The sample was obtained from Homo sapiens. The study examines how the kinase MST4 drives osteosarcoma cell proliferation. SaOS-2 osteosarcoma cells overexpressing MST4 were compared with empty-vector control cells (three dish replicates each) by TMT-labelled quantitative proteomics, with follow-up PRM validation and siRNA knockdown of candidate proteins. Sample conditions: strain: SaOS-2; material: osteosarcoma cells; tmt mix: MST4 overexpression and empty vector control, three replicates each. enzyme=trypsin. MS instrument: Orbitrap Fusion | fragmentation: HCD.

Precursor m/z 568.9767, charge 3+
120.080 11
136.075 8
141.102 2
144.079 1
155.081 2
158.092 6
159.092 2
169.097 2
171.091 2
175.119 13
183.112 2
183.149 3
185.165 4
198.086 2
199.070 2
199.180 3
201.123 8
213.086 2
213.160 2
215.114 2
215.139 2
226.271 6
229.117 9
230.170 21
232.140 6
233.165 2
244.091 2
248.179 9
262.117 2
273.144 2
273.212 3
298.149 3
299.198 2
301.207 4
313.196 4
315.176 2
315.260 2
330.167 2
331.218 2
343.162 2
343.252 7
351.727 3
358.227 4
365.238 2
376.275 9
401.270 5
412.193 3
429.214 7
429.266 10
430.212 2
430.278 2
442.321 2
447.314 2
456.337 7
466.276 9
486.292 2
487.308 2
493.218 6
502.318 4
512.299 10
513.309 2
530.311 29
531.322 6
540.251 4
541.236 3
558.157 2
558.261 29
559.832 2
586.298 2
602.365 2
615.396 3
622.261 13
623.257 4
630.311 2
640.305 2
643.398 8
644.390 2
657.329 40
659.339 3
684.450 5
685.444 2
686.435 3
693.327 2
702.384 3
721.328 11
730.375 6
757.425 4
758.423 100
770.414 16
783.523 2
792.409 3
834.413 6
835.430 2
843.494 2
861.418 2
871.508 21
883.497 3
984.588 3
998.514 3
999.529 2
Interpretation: (tmt)-AGATLDLLVENM(ox)GR
P(correct): 0.99
Mods: a TMT 6/10/11-plex tag on the N-terminus and oxidation on M12 | Formula: C69[13C]4H126N19[15N]O24S | Intensity explained: 66% | Measured neutral mass: 1703.908 Da | Residues the ladder does not order: N11-M12
Fragment annotation: 158.092: y1-17, 175.119: y1, 185.165: int(LV-28), 201.123: int(LD-28), 213.160: int(LV), 215.114: y2-17, 215.139: int(TL), 229.117: int(LD), 230.170: intact tag, 232.140: y2, 244.091: int(EN), 273.212: a1, 301.207: b1, 315.176: y3-64, 330.167: int(TLD), 343.162: int(VEN), 358.227: b2, 401.270: a3, 429.266: b3, 493.218: y4, 502.318: a4, 512.299: b4-18, 530.311: b4, 558.261: y5-64, 622.261: y5, 630.311: y11-17(2+), 643.398: b5, 657.329: y6-64, 721.328: y6, 758.423: b6, 770.414: y7-64, 834.413: y7, 871.508: b7, 883.497: y8-64, 984.588: b8